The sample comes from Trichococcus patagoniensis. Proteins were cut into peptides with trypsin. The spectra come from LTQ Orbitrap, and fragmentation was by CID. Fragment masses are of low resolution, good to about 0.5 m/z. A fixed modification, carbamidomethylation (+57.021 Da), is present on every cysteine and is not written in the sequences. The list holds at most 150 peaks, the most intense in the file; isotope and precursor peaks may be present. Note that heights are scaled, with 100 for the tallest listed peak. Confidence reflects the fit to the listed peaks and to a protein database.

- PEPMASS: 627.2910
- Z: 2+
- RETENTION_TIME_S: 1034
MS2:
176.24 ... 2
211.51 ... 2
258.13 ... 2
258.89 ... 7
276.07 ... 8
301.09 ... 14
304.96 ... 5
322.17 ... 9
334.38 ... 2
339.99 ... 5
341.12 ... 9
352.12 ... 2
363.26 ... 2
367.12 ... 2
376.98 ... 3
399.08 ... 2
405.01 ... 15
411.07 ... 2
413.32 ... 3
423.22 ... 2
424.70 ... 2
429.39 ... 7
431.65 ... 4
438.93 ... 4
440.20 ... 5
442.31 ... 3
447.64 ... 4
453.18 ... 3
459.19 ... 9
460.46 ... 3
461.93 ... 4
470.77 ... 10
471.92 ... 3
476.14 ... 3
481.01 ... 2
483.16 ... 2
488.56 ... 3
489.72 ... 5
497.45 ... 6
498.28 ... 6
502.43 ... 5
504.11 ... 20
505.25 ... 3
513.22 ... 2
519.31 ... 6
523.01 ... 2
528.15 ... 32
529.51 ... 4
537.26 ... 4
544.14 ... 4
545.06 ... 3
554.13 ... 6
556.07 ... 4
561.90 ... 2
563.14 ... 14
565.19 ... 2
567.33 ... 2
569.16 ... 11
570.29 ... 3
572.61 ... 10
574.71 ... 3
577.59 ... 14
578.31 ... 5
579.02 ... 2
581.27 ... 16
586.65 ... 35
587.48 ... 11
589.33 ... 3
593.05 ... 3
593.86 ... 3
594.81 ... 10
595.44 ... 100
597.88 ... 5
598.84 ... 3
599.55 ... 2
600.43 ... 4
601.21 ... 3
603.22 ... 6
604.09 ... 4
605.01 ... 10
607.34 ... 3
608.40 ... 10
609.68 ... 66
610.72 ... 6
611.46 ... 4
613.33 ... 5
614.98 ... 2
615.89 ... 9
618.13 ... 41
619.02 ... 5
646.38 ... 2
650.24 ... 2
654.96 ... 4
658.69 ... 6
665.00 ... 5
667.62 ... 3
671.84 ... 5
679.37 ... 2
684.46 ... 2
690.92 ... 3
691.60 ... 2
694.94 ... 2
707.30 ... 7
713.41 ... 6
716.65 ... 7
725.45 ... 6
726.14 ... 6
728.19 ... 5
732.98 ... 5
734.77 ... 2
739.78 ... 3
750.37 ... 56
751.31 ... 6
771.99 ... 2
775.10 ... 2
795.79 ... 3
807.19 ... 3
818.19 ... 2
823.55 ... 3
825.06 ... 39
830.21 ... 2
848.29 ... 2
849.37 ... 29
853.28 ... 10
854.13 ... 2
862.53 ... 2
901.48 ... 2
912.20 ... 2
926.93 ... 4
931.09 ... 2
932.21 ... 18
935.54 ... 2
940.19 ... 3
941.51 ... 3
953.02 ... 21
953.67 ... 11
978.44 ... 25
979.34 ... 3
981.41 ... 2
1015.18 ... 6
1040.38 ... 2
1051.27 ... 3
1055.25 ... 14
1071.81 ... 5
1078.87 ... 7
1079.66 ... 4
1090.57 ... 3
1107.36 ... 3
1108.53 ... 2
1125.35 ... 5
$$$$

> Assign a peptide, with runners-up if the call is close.
M[Oxidation]QEVYQHFR
How sure: firm
Runners-up: none

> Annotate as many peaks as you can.
322.17 -> y2 +FR, 459.19 -> y3 +H, 750.37 -> y5 +YQ, 849.37 -> y6 +V, 978.44 -> y7 +E, 276.07 -> b2 +M[Oxidation]Q, 405.01 -> b3 +E, 504.11 -> b4 +V, 932.21 -> b7 +YQH, 618.13 -> p-H2O++, 505.25 -> b4 13C, 751.31 -> y5 13C, 979.34 -> y7 13C

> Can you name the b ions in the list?
b2, b3, b4 and b7.

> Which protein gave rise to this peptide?
RNA-binding protein YlmH (C8U37_101125, A0A2T5IR63), residues 1 to 9.

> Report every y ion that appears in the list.
y2, y3, y5, y6 and y7.

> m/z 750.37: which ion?
The peak at m/z 750.37 is y5: the last 5 residues (YQHFR), charge 1+.